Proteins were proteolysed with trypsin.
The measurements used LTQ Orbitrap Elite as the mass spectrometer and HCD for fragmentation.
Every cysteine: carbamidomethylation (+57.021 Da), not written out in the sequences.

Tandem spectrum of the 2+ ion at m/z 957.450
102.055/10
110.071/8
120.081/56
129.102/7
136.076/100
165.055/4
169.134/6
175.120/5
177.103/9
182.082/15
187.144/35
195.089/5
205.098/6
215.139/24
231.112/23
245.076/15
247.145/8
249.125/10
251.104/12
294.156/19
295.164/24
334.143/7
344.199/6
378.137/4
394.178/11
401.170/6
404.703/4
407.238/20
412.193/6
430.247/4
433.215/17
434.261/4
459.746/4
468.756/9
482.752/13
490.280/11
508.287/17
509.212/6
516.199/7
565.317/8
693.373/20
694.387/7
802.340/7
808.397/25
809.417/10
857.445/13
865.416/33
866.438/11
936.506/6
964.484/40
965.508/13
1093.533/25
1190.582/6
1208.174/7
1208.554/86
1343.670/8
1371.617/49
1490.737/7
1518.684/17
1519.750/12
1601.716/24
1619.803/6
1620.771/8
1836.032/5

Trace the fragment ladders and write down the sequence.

The precursor is at m/z 957.450, its charge is 2+, and its neutral mass is 1912.885 Da.

b ladder as read from the N-terminus, with a proton (1.007) as the base:
b2 195.089: +194.082 = possibly G + H (order not shown)
b3 294.156: +99.067 = V
b4 407.238: +113.082 = L/I
b5 508.287: +101.049 = T
b6 565.317: +57.030 = G
b7 693.373: +128.056 = Q
b8 808.397: +115.024 = D
b9 865.416: +57.019 = G
b10 964.484: +99.068 = V
b11 1093.533: +129.049 = E
b12 1208.554: +115.021 = D
b13 1371.617: +163.063 = Y
b14 1518.684: +147.067 = F
From the end of the b ladder to the whole peptide (MH+, less water): 377.20 = an unresolved gap

So far the sequence reads [194.082 Da]VLTGQDGVEDYF[377.20 Da], with masses in place of the unread parts. L = Leu or Ile.

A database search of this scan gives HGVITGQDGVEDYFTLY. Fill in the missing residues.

- HG: calculated 194.080, observed 194.082
- TLY: calculated 377.195, observed 377.20
The whole peptide comes to 1912.884 Da, against 1912.885 measured.

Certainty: 99%
Fragment annotation:
* 182.082 = y1
* 295.164 = y2
* 1620.771 = y14
* 195.089 = b2
* 294.156 = b3
* 407.238 = b4
* 508.287 = b5
* 565.317 = b6
* 693.373 = b7
* 808.397 = b8
* 404.703 = b8^2
* 865.416 = b9
* 433.215 = b9^2
* 964.484 = b10
* 482.752 = b10^2
* 1093.533 = b11
* 1208.554 = b12
* 1371.617 = b13
* 1518.684 = b14
* 490.280 = b5-H2O
* 1601.716 = b15-H2O
* 187.144 = internal IT-CO
* 215.139 = internal IT
* 231.112 = internal FT-H2O
* 245.076 = internal ED
* 249.125 = internal FT
* 401.170 = internal DGVE
* 102.055 = immonium E
* 110.071 = immonium H
* 120.081 = immonium F
* 136.076 = immonium Y